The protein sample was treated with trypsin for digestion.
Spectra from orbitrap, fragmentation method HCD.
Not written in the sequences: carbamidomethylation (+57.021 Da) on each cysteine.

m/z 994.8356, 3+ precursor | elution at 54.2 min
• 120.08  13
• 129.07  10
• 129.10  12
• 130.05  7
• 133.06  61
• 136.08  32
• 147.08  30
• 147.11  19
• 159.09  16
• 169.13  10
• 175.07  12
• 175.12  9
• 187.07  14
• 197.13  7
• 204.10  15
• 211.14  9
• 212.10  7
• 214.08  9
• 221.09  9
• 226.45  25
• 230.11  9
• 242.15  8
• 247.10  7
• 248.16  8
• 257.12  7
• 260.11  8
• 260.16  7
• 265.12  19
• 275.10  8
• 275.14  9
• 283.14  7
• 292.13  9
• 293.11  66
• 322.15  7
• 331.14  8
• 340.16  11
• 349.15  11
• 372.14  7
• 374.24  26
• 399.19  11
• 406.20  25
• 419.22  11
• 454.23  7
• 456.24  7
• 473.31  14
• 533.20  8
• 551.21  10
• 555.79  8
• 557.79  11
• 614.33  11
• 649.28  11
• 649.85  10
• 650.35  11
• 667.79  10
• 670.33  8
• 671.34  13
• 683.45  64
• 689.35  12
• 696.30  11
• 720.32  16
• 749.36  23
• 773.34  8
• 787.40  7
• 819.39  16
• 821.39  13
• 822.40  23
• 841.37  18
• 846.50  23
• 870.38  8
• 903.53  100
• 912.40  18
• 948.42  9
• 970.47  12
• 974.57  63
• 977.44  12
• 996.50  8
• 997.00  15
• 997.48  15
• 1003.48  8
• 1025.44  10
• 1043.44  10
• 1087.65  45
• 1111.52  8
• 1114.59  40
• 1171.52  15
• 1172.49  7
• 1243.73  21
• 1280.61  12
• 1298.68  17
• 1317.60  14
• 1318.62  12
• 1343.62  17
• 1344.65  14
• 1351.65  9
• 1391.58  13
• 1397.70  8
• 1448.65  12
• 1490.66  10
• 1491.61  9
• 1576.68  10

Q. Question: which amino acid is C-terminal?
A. That is lysine (K).

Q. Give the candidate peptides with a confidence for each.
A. EYIPSVDAGAQDAMQYGVLAGYPLVNLK (99%)

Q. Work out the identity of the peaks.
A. {"y1-H2O": 129.10, "imm. Y": 136.08, "y1": 147.11, "int. GAQ": 257.12, "a2": 265.12, "b2-H2O": 275.10, "int. AGY": 292.13, "b2": 293.11, "int. QYG": 349.15, "y3": 374.24, "int. PSVD": 399.19, "b3": 406.20, "y4": 473.31, "b6-H2O": 671.34, "y6": 683.45, "b6": 689.35, "y7": 846.50, "y8": 903.53, "y9": 974.57, "b10": 1003.48, "y10": 1087.65, "y12": 1243.73, "b13": 1317.60, "b14": 1448.65, "b15": 1576.68}

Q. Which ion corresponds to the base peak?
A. Ion y8 is the peak at m/z 903.53: the last 8 residues (GYPLVNLK), charge 1+.